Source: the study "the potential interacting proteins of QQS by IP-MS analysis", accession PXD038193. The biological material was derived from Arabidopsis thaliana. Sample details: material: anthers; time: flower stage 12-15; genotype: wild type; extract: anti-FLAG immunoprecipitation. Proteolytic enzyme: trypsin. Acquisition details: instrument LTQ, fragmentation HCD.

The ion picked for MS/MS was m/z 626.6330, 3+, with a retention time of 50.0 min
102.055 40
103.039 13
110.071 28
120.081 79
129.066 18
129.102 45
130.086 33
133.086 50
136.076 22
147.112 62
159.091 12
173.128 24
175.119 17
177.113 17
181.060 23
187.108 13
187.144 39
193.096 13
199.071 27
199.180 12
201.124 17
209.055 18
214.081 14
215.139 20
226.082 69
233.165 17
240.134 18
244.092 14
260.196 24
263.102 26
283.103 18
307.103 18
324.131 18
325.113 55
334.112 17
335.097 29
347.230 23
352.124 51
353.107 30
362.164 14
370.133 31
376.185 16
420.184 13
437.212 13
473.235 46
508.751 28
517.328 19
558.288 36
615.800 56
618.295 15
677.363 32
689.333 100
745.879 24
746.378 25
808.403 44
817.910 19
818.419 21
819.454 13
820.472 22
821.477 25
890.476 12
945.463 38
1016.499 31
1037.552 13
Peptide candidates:
- ENGSLFDVAHMC[Carbamidomethyl]GLSLK - 0.99
Modifications: carbamidomethylation on C12
Calculated mass: 1876.8812 Da
Share of listed intensity explained: 60%
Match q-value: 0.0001
Order not shown by the fragments: E1-N2, G3-S4, G13-L14
Peak annotations: y1 at 147.112, y2 at 260.196, y3 at 347.230, y5 at 517.328, y6 at 677.363, y7 at 808.403, y8 at 945.463, y8 2+ at 473.235, y9 at 1016.499, y9 2+ at 508.751, y10 2+ at 558.288, y11 2+ at 615.800, y12 2+ at 689.333, y13 2+ at 745.879, y15 2+ at 817.910, b2 at 244.092, y1-H2O at 129.102, y1-NH3 at 130.086, b2-H2O at 226.082, b3-H2O at 283.103, b4-H2O at 370.133, a1 at 102.055, internal-SL-CO at 173.128, internal-SL at 201.124, internal-FD at 263.102, internal-LFD at 376.185, imm. H at 110.071, imm. F at 120.081, y13 2+ isotope at 746.378, y15 2+ isotope at 818.419